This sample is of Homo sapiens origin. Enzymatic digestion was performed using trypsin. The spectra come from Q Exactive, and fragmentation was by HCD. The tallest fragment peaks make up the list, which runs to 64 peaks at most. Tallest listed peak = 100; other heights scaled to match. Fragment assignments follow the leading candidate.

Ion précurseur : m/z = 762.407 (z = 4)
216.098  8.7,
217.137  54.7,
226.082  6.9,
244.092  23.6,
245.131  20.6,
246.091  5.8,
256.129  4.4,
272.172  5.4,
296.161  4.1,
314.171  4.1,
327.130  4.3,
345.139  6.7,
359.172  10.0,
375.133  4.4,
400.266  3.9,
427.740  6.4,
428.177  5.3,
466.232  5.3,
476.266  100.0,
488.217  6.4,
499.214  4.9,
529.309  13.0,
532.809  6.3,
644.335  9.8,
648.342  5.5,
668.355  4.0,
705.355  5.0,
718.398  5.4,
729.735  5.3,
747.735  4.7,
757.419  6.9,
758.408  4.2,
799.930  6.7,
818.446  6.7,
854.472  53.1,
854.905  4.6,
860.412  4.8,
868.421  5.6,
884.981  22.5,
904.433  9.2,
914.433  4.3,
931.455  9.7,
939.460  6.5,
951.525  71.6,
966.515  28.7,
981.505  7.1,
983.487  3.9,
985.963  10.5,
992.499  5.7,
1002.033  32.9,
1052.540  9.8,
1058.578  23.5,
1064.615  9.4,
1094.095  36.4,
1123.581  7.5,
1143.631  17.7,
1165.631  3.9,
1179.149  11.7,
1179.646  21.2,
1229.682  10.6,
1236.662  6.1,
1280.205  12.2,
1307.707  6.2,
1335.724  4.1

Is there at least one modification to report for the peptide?
Nope.

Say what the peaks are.
NE-CO internal 216.10
a2 217.14
NE-H2O internal 226.08
NE internal 244.09
b2 245.13
MN internal 246.09
y2 272.17
NET-H2O internal 327.13
NET internal 345.14
b3 359.17
MNE internal 375.13
y3 400.27
y7²⁺ 427.74
y8²⁺ 476.27
b4 488.22
y4 529.31
y9²⁺ 532.81
y5 644.34
y17³⁺ 668.36
y12²⁺ 718.40
y19³⁺ 729.74
y6 757.42
y13²⁺ 799.93
y7 854.47
b8 860.41
y15²⁺ 884.98
b9-NH3 914.43
b9 931.46
y8 951.53
y16²⁺ 966.52
b18-NH3²⁺ 983.49
y17²⁺ 1002.03
y18²⁺ 1058.58
y9 1064.62
y19²⁺ 1094.10
y20²⁺ 1143.63
y21²⁺ 1179.15
y10 1179.65
y23²⁺ 1280.21
y11 1307.71

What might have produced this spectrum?
1) LMNETTAVALAYGIYKQDLPPLDEKPR | confident

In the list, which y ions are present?
y2, y3, y4, y5, y6, y7, y8, y9, y10, y11, y12, y13, y15, y16, y17, y18, y19, y20, y21 and y23.

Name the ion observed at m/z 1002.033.
m/z 1002.033 corresponds to y17²⁺, i.e. the last 17 residues (AYGIYKQDLPPLDEKPR), charge 2+.

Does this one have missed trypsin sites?
1 in total, after K16.

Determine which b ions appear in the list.
b2, b3, b4, b8 and b9.